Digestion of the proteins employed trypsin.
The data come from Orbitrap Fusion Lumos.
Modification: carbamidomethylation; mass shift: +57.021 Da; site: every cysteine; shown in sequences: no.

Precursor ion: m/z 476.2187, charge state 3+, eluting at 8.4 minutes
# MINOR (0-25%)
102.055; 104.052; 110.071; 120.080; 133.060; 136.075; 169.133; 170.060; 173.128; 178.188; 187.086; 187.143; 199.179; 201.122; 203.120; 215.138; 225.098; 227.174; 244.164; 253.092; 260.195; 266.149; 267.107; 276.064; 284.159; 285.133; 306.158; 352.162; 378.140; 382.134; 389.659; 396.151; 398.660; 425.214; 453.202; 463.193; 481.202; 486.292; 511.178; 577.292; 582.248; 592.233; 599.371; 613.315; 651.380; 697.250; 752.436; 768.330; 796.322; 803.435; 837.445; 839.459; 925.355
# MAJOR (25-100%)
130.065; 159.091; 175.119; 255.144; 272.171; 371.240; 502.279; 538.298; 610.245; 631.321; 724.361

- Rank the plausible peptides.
  1. VDHEEWEMVPR	0.99

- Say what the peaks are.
  175.119 (y1) | 272.171 (y2) | 371.240 (y3) | 502.279 (y4) | 631.321 (y5) | 352.162 (b3) | 481.202 (b4) | 610.245 (b5) | 796.322 (b6) | 398.660 (b6++) | 925.355 (b7) | 463.193 (b7++) | 255.144 (y2-NH3) | 613.315 (y5-H2O) | 592.233 (b5-H2O) | 389.659 (b6-H2O++) | 582.248 (a5) | 768.330 (a6) | 225.098 (internal-DH-CO) | 253.092 (internal-DH) | 267.107 (internal-HE) | 378.140 (internal-HEE-H2O) | 382.134 (internal-DHE) | 396.151 (internal-HEE) | 511.178 (internal-DHEE) | 102.055 (imm(E)) | 104.052 (imm(M)) | 110.071 (imm(H)) | 159.091 (imm(W))

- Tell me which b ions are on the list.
  b3, b4, b5, b6 and b7.

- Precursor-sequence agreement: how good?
  The computed m/z is 476.2188; the error is therefore -0.3 ppm.